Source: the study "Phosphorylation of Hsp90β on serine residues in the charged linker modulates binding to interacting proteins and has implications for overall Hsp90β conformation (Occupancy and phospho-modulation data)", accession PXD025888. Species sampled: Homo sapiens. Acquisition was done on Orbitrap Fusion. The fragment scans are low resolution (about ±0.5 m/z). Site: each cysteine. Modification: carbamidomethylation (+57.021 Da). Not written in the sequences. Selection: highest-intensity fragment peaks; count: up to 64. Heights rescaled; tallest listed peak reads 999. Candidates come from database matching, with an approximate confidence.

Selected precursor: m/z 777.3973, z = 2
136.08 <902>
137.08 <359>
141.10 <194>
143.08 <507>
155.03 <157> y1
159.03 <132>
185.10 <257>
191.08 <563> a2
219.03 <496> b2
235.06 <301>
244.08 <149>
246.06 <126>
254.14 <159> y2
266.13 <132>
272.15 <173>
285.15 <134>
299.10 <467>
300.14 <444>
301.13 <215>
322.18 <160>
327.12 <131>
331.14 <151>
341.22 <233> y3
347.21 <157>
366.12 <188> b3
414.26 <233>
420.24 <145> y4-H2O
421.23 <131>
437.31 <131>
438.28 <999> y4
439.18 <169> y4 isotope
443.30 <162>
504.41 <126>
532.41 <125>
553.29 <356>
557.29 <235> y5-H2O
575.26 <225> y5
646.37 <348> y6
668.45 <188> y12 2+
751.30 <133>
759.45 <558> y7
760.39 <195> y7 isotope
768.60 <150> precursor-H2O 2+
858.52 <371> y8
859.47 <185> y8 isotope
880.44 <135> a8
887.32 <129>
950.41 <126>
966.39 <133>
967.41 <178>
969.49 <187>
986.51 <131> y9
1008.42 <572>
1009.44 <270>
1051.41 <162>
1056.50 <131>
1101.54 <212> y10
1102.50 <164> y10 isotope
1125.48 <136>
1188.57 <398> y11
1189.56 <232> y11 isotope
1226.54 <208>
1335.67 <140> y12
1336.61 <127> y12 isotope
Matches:
- SMFSDQVLAHPSVK[Label:13C(6)15N(2)], 99%
Theoretical neutral mass: 1552.7799 Da | Precursor mass error: +0.1 ppm | Source protein: Tuftelin-interacting protein 11 (TFIP11, Q9UBB9) | Location: 688-701 | Species: Homo sapiens | Stretches of unproven order: S1-M2